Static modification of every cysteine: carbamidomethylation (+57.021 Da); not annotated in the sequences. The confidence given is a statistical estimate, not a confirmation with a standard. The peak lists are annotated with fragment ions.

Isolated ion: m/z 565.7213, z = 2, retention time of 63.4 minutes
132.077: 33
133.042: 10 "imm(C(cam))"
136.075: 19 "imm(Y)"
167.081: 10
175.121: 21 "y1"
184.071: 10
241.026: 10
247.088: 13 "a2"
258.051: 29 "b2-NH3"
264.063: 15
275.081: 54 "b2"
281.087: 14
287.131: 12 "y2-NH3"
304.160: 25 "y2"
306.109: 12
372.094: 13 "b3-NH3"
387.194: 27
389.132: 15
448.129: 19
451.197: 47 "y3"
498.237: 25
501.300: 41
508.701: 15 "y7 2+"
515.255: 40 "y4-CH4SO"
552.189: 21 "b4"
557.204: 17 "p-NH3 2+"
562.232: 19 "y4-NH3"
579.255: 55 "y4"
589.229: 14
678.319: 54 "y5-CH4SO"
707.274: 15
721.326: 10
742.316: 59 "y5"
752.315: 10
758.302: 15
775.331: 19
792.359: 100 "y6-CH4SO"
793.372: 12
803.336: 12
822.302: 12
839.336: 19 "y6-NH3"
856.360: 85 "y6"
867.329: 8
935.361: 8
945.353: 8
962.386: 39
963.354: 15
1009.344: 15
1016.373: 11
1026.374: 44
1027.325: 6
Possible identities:
  NCNYQM[+15.9949]ER: very high
Modifications: oxidation on M6
Calculated monoisotopic mass: 1129.4281 Da
Cleavages seen: 7 of 7
Neutral mass: 1129.428 Da

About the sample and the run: Material from Arabidopsis thaliana was analysed. Proteins were cut into peptides with trypsin. Data acquired on TripleTOF 5600.